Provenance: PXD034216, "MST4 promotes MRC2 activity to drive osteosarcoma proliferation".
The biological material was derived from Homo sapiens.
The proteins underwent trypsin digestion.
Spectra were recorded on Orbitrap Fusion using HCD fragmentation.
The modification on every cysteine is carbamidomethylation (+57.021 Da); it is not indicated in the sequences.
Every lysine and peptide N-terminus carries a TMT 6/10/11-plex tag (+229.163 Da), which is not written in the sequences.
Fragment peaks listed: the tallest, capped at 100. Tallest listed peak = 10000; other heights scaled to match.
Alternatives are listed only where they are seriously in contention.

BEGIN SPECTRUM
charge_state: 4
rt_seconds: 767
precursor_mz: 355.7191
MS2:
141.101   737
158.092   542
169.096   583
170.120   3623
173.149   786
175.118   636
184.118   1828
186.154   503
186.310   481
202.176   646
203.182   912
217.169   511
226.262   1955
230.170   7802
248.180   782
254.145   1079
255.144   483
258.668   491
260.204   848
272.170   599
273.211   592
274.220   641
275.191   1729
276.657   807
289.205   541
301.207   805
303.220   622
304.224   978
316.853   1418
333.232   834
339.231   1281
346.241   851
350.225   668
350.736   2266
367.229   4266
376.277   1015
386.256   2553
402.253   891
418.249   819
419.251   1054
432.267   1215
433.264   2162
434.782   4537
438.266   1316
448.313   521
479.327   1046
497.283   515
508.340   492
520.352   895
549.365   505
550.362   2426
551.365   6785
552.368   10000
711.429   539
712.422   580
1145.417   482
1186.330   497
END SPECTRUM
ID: HANPAAKPR - 99%
Mods: only the fixed ones; Monoisotopic mass: 1418.8512 Da; Share of listed intensity explained: 34%; Bonds covered: 7 of 8; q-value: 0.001; Protein's organism: Homo sapiens; Residues whose order the peaks leave open: A6-K7
Labelled peaks:
m/z 175.118: y1
m/z 272.170: y2
m/z 350.736: y4^2+
m/z 386.256: y5^2+
m/z 434.782: y6^2+
m/z 367.229: b1
m/z 184.118: b1^2+
m/z 438.266: b2
m/z 276.657: b3^2+
m/z 158.092: y1-NH3
m/z 255.144: y2-NH3
m/z 339.231: a1
m/z 230.170: whole tag